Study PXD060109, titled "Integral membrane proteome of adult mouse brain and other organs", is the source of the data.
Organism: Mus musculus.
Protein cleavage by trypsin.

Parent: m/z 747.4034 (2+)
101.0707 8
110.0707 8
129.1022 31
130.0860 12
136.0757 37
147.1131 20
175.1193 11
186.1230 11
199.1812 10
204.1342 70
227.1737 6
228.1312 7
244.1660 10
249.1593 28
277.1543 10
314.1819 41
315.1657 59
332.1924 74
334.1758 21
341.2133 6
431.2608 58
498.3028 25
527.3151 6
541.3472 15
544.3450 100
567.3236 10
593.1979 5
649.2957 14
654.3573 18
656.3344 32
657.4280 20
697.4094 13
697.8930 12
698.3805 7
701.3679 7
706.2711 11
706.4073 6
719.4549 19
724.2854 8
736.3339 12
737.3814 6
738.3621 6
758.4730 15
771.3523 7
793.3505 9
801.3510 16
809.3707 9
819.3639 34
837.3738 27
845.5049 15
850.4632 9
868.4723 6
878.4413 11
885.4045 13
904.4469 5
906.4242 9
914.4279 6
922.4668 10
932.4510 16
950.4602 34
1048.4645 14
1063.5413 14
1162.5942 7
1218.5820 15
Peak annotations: 544.35 = y5, 332.19 = y3, 204.13 = y2, 315.17 = y3-NH3, 431.26 = y4, 314.18 = y3-H2O, 819.36 = b7-H2O, 950.46 = b8, 129.10 = y1-H2O, 837.37 = b7, 498.30 = b4, 657.43 = y6, 147.11 = y1, 932.45 = b8-H2O, 758.47 = y7, 845.50 = y8, 649.30 = b5, 1063.54 = b9, 130.09 = y1-NH3, 736.33 = b6, 186.12 = y2-H2O, 922.47 = a8, 199.18 = a2, 101.07 = Imm-Q, 227.17 = b2, 527.32 = y5-NH3
Assignment: ILDRC[Trioxidation]STILVQGK
Conf.: 90%
Modifications: trioxidation on C5 | Elemental formula: C62H112N18O22S | Monoisotopic mass: 1492.7919 Da | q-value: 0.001 | Species: Mus musculus | Observed mass: 1492.792 Da | Residues whose order the peaks leave open: D3-R4